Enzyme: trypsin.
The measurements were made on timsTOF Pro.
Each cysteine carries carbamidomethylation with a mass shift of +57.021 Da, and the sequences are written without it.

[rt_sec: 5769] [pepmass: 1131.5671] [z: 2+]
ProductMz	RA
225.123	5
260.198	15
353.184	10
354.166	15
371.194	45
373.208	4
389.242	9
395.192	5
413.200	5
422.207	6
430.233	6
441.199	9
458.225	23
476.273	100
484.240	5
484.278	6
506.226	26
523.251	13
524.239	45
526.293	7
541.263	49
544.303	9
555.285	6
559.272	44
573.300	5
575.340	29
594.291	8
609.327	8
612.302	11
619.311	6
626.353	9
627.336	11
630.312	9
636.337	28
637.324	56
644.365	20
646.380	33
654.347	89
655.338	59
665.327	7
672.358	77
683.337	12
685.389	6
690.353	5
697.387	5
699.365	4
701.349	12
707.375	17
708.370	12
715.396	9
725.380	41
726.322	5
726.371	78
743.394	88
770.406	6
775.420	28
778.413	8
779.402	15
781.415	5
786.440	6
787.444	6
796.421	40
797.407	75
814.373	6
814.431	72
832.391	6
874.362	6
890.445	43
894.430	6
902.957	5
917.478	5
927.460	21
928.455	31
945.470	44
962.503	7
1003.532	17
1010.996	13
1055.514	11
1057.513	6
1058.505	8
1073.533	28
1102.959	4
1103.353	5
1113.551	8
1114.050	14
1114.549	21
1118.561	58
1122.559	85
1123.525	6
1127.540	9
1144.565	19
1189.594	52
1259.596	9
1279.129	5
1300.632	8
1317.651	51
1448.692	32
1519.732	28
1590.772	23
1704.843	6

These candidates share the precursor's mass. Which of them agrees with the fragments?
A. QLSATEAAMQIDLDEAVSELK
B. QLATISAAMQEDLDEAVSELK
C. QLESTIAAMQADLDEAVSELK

Choice C, QLESTIAAMQADLDEAVSELK.

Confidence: firm
Peak assignments:
b2-NH3 225.123
y2 260.198
b3-H2O 353.184
b3-NH3 354.166
b3 371.194
internal-STIA 373.208
y3 389.242
a4 430.233
b4-NH3 441.199
b4 458.225
y4 476.273
b5-H2O 541.263
b5 559.272
y5 575.340
a6 644.365
y6 646.380
b6-H2O 654.347
b6-NH3 655.338
b6 672.358
a7 715.396
b7-H2O 725.380
b7-NH3 726.371
b7 743.394
y7 775.420
a8 786.440
b8-H2O 796.421
b8-NH3 797.407
b8 814.431
y8 890.445
y17++ 902.957
a9 917.478
b9-H2O 927.460
b9-NH3 928.455
b9 945.470
y9 1003.532
y19++ 1010.996
b10-H2O 1055.514
b10 1073.533
y10 1118.561
precursor-H2O++ 1122.559
b11-NH3 1127.540
b11 1144.565
y11 1189.594
b12 1259.596
y12-NH3 1300.632
y12 1317.651
y13 1448.692
y14 1519.732
y15 1590.772